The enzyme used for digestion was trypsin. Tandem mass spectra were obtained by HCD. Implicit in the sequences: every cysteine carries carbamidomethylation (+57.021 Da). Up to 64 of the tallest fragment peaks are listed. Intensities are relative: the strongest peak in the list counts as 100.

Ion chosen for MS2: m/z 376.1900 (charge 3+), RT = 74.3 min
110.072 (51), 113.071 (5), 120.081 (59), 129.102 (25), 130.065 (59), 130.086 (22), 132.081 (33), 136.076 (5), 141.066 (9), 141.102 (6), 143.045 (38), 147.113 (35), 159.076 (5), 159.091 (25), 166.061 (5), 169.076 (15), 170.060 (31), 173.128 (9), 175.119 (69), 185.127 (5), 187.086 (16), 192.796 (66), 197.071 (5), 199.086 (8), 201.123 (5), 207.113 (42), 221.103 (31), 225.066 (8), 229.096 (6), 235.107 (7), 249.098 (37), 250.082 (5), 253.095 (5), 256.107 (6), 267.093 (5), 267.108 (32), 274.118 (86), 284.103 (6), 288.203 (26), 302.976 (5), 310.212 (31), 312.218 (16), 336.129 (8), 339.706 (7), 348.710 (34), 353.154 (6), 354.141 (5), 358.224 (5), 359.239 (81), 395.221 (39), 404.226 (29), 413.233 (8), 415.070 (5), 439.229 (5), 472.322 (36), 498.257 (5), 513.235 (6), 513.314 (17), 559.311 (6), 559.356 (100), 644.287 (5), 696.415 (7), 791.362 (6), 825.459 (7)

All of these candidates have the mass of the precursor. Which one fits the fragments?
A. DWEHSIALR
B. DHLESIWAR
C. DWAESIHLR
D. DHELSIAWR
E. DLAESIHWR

Pick A, DWEHSIALR. b and y ions with a match: 9 for A, 2 for B, 4 for C, 2 for D and 2 for E.

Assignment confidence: good
Fragment matches: 175.119 is y1, 288.203 is y2, 359.239 is y3, 472.322 is y4, 559.356 is y5, 696.415 is y6, 348.710 is y6++, 825.459 is y7, 413.233 is y7++, 339.706 is y6-H2O++, 404.226 is y7-H2O++, 284.103 is b2-H2O, 274.118 is a2, 173.128 is int SI-CO, 185.127 is int IA, 201.123 is int SI, 249.098 is int EH-H2O, 267.108 is int EH, 336.129 is int EHS-H2O, 354.141 is int EHS, 110.072 is Imm-H, 159.091 is Imm-W